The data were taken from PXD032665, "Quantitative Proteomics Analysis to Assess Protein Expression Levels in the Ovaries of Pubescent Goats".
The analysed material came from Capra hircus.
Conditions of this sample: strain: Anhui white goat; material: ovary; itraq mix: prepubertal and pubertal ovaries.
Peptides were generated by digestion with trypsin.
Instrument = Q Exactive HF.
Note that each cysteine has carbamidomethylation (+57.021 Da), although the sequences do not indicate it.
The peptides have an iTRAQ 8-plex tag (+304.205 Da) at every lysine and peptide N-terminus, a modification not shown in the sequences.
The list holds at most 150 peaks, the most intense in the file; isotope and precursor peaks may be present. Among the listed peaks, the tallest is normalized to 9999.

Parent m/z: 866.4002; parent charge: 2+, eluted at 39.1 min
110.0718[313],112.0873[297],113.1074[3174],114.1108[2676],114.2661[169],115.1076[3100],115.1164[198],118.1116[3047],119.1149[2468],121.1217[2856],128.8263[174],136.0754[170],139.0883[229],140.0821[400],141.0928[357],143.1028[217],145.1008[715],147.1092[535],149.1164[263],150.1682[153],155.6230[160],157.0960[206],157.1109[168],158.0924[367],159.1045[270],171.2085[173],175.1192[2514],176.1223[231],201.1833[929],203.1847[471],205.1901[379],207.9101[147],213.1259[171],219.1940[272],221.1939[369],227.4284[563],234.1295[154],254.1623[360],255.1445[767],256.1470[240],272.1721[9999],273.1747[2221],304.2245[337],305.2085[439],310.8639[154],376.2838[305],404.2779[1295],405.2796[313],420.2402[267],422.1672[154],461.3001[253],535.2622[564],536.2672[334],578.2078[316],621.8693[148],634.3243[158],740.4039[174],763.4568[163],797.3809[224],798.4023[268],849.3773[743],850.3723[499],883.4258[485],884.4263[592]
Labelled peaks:
| m/z | ion |
|---|---|
| 175.12 | y1+ |
| 272.17 | y2+ |
| 849.38 | y7+ |
| 404.28 | b1+ |
| 461.30 | b2+ |
| 883.43 | b5+ |
| 158.09 | y1-NH3+ |
| 254.16 | y2-H2O+ |
| 255.14 | y2-NH3+ |
| 376.28 | a1+ |
| 578.21 | int PYSDD |
| 112.09 | imm R-NH3 |
| 136.08 | imm Y |
| 113.11 | reporter ion |
| 114.11 | reporter ion |
| 115.11 | reporter ion |
| 115.12 | reporter ion |
| 118.11 | reporter ion |
| 119.11 | reporter ion |
| 121.12 | reporter ion |
| 176.12 | y1+ isotope |
| 256.15 | y2-NH3+ isotope |
| 273.17 | y2+ isotope |
| 405.28 | b1+ isotope |
Putative peptide: VGCFDPYSDDPR
Chance of being right: 90%
Mods: only the fixed ones; Calculated monoisotopic mass: 1730.7877 Da; Precursor error: -1.1 ppm; Share of listed intensity explained: 76%; Backbone bonds with an ion: 5 of 11; From protein: LLGL scribble cell polarity complex component 1 (LLGL1, A0A8C2RBL9); Measured neutral mass: 1730.786 Da; Residues the ladder does not order: C3-D5, P6-D10